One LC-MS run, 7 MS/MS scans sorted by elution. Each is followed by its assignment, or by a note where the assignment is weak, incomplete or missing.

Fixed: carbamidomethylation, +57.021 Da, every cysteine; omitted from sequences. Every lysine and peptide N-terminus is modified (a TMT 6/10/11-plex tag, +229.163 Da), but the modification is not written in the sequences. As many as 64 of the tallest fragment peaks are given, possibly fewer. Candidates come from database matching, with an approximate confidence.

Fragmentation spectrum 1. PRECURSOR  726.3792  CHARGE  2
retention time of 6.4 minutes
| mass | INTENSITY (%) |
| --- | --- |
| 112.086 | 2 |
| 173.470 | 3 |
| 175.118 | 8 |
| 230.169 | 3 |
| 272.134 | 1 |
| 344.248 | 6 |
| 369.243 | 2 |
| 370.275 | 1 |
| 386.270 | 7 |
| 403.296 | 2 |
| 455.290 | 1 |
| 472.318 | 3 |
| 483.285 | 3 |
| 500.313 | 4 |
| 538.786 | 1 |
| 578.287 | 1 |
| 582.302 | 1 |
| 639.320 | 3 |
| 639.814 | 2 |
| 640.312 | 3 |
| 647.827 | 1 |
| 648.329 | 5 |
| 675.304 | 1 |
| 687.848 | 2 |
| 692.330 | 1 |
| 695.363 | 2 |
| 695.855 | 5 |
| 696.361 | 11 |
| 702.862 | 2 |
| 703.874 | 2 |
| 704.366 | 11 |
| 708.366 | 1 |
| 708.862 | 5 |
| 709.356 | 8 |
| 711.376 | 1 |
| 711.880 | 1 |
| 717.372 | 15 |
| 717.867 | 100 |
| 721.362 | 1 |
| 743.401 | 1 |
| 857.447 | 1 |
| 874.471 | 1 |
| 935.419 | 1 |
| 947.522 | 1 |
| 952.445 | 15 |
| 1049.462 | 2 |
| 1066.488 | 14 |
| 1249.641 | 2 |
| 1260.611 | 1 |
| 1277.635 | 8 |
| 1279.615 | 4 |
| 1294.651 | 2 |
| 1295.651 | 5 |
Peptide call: RNPYNTTSNR
P(correct): 99%
Mass error: -2.8 ppm | Cleavages seen: 7 of 9
What each peak is: 112.086: immonium R-NH3 | 175.118: y1 | 230.169: intact tag | 272.134: y2-NH3 | 386.270: b1 | 472.318: a2 | 483.285: b2-NH3 | 500.313: b2 | 538.786: b7++ | 578.287: y5 | 582.302: b8++ | 639.320: b9++ | 675.304: y6-NH3 | 692.330: y6 | 717.372: parent-H2O++ | 717.867: parent-NH3++ | 743.401: b4-NH3 | 857.447: b5-NH3 | 874.471: b5 | 935.419: y8-NH3 | 952.445: y8 | 1049.462: y9-NH3 | 1066.488: y9 | 1249.641: a9 | 1260.611: b9-NH3 | 1277.635: b9

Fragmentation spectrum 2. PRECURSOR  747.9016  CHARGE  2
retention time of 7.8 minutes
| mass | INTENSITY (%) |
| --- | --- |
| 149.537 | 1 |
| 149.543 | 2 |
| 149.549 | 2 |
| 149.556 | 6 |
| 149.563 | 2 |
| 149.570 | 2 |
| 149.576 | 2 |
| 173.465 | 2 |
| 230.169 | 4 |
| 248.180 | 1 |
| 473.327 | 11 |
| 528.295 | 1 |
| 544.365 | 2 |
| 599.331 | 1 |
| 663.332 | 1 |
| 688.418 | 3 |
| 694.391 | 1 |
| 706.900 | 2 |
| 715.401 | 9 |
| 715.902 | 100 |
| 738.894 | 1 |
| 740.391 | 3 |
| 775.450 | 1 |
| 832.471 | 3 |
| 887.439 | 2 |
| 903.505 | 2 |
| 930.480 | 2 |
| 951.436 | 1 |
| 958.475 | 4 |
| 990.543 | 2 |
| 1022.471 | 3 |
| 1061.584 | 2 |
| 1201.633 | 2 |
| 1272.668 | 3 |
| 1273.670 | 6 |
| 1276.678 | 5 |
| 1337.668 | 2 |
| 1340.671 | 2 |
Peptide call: GM[+15.9949]ASAGSGSAPK
P(correct): 99%
Mass error: -1.8 ppm | Cleavages seen: 8 of 11
What each peak is: 230.169: intact tag | 473.327: y2 | 528.295: b4-CH4SO | 544.365: y3 | 599.331: b5-CH4SO | 663.332: b5 | 688.418: y5 | 715.902: parent-CH4SO++ | 738.894: parent-H2O++ | 775.450: y6 | 832.471: y7 | 887.439: b9-CH4SO | 903.505: y8 | 951.436: b9 | 958.475: b10-CH4SO | 990.543: y9 | 1022.471: b10 | 1061.584: y10

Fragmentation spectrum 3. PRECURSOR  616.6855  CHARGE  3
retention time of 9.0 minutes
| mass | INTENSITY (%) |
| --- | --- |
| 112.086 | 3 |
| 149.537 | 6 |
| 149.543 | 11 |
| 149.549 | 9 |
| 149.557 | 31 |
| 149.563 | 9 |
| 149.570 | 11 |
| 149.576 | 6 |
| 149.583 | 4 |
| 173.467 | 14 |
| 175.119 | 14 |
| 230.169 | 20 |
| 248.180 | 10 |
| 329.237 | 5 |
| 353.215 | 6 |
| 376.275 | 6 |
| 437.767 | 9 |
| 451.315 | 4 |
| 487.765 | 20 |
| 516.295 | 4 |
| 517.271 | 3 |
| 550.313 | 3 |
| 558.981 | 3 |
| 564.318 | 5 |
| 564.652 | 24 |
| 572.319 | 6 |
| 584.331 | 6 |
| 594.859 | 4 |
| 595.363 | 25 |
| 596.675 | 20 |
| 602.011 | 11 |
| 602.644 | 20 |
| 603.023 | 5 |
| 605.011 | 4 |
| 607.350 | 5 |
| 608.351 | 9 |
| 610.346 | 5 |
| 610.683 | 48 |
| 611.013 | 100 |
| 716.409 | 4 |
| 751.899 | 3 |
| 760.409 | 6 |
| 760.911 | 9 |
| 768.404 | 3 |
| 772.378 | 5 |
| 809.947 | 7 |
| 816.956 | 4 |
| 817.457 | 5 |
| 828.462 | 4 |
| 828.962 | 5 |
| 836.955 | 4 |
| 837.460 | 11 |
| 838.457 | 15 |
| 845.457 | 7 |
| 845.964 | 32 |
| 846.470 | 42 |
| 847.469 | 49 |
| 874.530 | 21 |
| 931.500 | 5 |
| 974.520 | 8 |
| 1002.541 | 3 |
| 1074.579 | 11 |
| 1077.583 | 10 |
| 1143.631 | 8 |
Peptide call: VYGRPGDKGPTSR
P(correct): 55%
Other possibilities: something unlisted, probability 45%
What each peak is: 112.086: immonium R-NH3 | 175.119: y1 | 230.169: intact tag | 329.237: b1 | 353.215: b4++ | 437.767: y6++ | 487.765: b7++ | 517.271: y5 | 572.319: y9++ | 610.683: parent-H2O+++ | 611.013: parent-NH3+++ | 751.899: y12-NH3++ | 760.409: y12++ | 760.911: y12++ isotope | 828.462: b12-H2O++ | 828.962: b12-NH3++ | 874.530: y6 | 974.520: b7 | 1143.631: y9

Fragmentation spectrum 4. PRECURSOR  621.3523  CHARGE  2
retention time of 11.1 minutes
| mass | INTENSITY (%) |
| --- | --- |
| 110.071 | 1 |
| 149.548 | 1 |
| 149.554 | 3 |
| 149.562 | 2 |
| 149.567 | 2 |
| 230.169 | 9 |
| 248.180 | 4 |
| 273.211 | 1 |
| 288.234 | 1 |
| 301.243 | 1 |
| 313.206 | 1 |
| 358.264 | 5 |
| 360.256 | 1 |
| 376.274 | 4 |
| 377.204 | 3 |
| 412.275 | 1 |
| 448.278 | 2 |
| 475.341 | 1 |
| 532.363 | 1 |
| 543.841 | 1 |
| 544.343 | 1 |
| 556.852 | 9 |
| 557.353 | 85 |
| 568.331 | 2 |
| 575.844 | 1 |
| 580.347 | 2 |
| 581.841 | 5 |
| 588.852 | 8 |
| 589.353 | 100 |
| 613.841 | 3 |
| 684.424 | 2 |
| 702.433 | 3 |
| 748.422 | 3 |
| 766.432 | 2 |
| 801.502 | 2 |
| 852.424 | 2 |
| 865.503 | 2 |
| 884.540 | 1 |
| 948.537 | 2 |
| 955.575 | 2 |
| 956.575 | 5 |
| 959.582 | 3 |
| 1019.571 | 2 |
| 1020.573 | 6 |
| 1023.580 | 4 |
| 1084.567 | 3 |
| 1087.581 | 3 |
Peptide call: M[+15.9949]VGSM[+15.9949]VK
P(correct): 70%
Other possibilities: something unlisted, probability 30%
What each peak is: 230.169: intact tag | 358.264: y1-H2O | 376.274: y1 | 377.204: b1 | 412.275: b2-CH4SO | 448.278: a2 | 475.341: y2 | 589.353: parent-CH4SO++ | 702.433: y5-CH4SO | 748.422: y5-H2O | 766.432: y5 | 801.502: y6-CH4SO | 865.503: y6

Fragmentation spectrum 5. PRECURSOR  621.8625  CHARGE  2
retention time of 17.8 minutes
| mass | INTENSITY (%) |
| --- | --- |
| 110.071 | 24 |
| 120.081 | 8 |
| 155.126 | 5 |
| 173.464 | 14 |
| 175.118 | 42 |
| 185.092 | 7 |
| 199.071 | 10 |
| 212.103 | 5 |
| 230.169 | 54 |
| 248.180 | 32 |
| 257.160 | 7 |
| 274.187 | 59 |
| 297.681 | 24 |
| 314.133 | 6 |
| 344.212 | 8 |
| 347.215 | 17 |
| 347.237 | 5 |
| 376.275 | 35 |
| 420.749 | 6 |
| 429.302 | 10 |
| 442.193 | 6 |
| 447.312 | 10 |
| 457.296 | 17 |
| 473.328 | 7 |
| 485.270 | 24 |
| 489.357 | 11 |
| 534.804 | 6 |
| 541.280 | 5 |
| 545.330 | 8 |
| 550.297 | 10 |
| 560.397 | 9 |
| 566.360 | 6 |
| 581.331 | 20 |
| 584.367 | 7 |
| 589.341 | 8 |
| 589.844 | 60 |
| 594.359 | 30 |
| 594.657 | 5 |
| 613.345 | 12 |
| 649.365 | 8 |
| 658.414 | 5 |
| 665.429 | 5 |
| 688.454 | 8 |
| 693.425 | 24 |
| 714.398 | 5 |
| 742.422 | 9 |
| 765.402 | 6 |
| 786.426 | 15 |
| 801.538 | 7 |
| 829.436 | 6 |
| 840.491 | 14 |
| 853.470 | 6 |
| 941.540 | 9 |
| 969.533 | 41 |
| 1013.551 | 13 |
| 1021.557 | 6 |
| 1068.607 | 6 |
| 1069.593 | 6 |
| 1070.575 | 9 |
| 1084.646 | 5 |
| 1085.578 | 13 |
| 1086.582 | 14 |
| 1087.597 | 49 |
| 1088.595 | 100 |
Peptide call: GGIHVFEVR
P(correct): 99%
Mass error: +1.7 ppm | Cleavages seen: 7 of 8
What each peak is: 110.071: immonium H | 120.081: immonium F | 175.118: y1 | 230.169: intact tag | 257.160: y2-NH3 | 274.187: y2 | 297.681: b4++ | 344.212: b2 | 347.215: b5++ | 420.749: b6++ | 429.302: a3 | 457.296: b3 | 485.270: b7++ | 534.804: b8++ | 550.297: y4 | 566.360: a4 | 594.359: b4 | 613.345: parent-NH3++ | 649.365: y5 | 665.429: a5 | 693.425: b5 | 786.426: y6 | 840.491: b6 | 941.540: a7 | 969.533: b7 | 1068.607: b8

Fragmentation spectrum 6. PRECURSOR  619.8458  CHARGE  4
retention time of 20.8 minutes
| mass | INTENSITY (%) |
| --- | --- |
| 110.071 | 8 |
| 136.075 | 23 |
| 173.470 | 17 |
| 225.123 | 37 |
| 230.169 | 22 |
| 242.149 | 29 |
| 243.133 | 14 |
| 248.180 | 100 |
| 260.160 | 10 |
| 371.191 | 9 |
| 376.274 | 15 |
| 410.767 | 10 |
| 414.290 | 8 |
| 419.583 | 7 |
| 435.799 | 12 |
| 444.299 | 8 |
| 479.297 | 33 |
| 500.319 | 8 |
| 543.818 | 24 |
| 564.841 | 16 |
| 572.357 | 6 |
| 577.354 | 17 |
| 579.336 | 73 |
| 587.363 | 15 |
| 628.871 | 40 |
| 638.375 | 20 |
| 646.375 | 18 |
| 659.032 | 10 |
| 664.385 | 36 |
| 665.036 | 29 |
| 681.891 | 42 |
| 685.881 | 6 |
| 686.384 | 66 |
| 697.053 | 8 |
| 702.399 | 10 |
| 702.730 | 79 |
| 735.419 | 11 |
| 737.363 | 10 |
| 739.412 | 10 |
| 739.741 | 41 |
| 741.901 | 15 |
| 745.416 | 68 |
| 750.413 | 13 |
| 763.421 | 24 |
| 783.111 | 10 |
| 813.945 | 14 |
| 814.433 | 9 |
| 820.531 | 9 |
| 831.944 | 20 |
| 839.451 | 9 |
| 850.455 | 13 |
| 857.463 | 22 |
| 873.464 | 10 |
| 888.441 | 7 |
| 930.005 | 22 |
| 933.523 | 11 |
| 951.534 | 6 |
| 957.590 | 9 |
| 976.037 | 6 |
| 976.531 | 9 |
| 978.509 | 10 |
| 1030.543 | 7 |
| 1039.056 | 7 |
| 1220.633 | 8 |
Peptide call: ALYSVSTYSFEEHKK
P(correct): 99%
Mass error: -3.1 ppm | Cleavages seen: 12 of 14
What each peak is: 110.071: immonium H | 136.075: immonium Y | 230.169: intact tag | 376.274: y1 | 414.290: b2 | 435.799: y3++ | 500.319: y4++ | 564.841: y5++ | 577.354: b3 | 638.375: y6++ | 646.375: b4-H2O | 664.385: b4 | 681.891: y7++ | 763.421: y8++ | 813.945: y9++ | 857.463: y10++ | 933.523: b7-H2O | 951.534: b7

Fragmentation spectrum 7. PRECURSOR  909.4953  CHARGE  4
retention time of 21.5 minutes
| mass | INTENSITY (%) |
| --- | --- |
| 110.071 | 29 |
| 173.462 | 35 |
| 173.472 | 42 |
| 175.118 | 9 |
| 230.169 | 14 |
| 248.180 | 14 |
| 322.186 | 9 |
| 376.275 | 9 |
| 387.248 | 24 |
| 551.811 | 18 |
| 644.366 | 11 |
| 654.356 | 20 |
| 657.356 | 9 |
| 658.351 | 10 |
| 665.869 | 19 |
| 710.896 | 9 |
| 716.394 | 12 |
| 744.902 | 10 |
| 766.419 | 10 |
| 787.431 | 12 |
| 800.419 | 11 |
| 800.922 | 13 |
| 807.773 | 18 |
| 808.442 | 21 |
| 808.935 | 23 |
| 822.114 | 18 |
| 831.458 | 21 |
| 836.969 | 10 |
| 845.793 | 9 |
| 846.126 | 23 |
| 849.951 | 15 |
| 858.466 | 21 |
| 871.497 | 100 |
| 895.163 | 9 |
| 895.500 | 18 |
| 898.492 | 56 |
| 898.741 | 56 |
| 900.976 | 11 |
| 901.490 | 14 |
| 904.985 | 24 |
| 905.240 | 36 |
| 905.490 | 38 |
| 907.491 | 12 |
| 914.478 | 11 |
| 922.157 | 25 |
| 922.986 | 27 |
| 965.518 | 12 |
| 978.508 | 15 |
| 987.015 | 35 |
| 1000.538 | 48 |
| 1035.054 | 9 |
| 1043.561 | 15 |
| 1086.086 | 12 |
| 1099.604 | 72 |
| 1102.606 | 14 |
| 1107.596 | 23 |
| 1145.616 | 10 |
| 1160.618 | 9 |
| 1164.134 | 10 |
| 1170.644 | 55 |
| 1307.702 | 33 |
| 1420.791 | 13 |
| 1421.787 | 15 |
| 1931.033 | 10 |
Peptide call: unassigned

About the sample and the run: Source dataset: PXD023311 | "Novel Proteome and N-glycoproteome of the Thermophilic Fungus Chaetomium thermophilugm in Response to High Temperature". The sample under study is from Thermochaetoides thermophila. Experimental condition: strain: CGMCC 3.17990; material: mycelium; medium: CCM medium; time: 3 days growth; temperature: 30, 50 and 55 °C mixed in one TMT set; fraction: 12. The proteins were cleaved with trypsin. MS2 spectra: HCD, acquired on Q Exactive Plus.